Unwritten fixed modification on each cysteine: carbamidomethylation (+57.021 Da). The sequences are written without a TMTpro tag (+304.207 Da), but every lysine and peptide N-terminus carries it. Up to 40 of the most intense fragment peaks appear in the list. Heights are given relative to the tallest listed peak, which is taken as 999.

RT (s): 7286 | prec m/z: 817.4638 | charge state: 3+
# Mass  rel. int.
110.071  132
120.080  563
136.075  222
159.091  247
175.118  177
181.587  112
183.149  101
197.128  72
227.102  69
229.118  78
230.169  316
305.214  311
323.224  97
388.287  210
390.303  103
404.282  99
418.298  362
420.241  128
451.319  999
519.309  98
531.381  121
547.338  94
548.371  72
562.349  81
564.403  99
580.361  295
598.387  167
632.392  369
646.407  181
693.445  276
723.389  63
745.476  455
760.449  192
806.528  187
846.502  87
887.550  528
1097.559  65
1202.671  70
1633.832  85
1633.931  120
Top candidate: DVLLAAWENEQAIIEK (secure, 99%)
Formula: C99[13C]14H182N22[15N]4O33
Calculated mass: 2449.3714 Da
Error: -0.7 ppm
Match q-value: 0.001
Protein match: DNA repair protein complementing XP-C cells homolog (Xpc, P51612)
Taxon: Mus musculus
Measured neutral mass: 2449.370 Da
Residues the ladder does not order: W7-E8, N9-A12
Fragment matches:
immonium W	159.091
cleaved tag	305.214
b1	420.241
y1	451.319
b2	519.309
y2-H2O	562.349
y2	580.361
b3	632.392
y3	693.445
b4	745.476
y4	806.528
b6	887.550
b8	1202.671

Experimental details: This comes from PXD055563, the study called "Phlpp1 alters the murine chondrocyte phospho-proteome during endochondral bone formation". Sampled organism(s): Mus musculus. Sample conditions: material: chondrocytes; extract: total protein (unenriched); fraction: 03. For digestion, trypsin was used. The instrument was Orbitrap Fusion Lumos.